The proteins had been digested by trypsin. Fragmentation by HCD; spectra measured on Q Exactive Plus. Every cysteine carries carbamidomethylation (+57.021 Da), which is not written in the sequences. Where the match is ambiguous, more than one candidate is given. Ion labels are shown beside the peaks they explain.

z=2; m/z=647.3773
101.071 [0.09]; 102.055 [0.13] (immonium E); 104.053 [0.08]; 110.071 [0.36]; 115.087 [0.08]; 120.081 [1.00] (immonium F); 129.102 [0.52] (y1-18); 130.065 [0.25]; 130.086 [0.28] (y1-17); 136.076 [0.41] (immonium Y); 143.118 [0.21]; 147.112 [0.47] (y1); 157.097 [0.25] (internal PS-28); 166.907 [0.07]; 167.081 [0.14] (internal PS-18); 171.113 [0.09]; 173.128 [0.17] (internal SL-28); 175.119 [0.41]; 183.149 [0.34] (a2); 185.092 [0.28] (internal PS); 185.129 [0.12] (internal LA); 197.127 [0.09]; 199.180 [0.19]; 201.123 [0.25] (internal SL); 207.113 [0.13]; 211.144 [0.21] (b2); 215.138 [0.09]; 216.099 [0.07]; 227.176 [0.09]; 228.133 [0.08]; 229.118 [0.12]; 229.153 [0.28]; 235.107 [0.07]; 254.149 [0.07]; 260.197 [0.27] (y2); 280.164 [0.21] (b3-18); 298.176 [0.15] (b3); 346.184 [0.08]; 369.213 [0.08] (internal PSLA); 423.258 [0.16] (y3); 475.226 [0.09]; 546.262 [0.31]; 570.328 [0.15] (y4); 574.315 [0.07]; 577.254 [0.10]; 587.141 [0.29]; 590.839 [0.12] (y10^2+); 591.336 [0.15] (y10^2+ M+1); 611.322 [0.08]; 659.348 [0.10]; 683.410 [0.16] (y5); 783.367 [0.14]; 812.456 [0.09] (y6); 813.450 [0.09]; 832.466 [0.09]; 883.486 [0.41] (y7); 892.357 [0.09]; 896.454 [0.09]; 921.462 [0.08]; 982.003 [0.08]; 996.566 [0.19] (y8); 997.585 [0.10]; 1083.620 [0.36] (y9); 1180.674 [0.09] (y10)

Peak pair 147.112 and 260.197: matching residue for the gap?
The gap is 113.085, which matches leucine or isoleucine (L/I), residue mass 113.084.

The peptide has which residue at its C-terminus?
That is lysine (K).

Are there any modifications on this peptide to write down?
No, none to report.

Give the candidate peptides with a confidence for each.
IPSLAELFYLK
Probability: 99%

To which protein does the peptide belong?
Cilia- and flagella-associated protein 410 (CFAP410, O43822), residues 74 to 84.

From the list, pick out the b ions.
b2 and b3.

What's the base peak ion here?
mz=120.081; ion=immonium F; description=the immonium ion of phenylalanine

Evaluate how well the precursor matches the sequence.
+1.6 ppm, based on a calculated m/z of 647.3763.